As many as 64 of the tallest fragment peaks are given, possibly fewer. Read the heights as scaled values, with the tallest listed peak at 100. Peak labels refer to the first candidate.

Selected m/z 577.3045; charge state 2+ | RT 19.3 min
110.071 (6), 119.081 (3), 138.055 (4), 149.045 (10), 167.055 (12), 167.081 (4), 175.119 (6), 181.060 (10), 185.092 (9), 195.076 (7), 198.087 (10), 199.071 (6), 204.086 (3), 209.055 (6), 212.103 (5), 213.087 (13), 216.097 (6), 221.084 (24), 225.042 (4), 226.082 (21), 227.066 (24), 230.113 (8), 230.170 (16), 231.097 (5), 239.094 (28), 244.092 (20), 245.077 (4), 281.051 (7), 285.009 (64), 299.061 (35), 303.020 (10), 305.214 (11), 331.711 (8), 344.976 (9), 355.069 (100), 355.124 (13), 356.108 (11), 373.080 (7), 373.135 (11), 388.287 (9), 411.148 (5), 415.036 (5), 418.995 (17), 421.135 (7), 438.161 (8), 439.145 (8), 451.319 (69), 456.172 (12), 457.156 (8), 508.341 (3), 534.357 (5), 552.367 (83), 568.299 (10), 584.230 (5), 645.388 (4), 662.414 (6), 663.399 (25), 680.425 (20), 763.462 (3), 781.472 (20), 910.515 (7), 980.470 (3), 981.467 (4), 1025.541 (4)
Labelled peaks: 451.319: y1, 552.367: y2, 680.425: y3, 781.472: y4, 910.515: y5, 1025.541: y6, 244.092: b2, 373.135: b3, 534.357: y2-H2O, 662.414: y3-H2O, 663.399: y3-NH3, 763.462: y4-H2O, 226.082: b2-H2O, 227.066: b2-NH3, 355.124: b3-H2O, 356.108: b3-NH3, 456.172: b4-H2O, 457.156: b4-NH3, 584.230: b5-H2O, 216.097: a2, 568.299: precursor-H2O 2+, 212.103: internal TQ-H2O, 213.087: internal ET-H2O, 230.113: internal TQ, 231.097: internal ET, 245.077: internal DE, 305.214: intact tag
Candidates, best first:
* QDETQTK[+304.2071] (confidence 99%)
Intensity explained: 47%
Source protein: Catenin alpha-1 (Ctnna1, P26231)
Location: 875-881
Organism: Mus musculus
Measured neutral mass: 1152.594 Da

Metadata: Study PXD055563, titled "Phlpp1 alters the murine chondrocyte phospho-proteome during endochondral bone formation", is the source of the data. Taxonomy: Mus musculus. Conditions of this sample: material: chondrocytes; extract: total protein (unenriched); fraction: 04. Proteolysis: trypsin. Analysis was carried out on Orbitrap Fusion Lumos.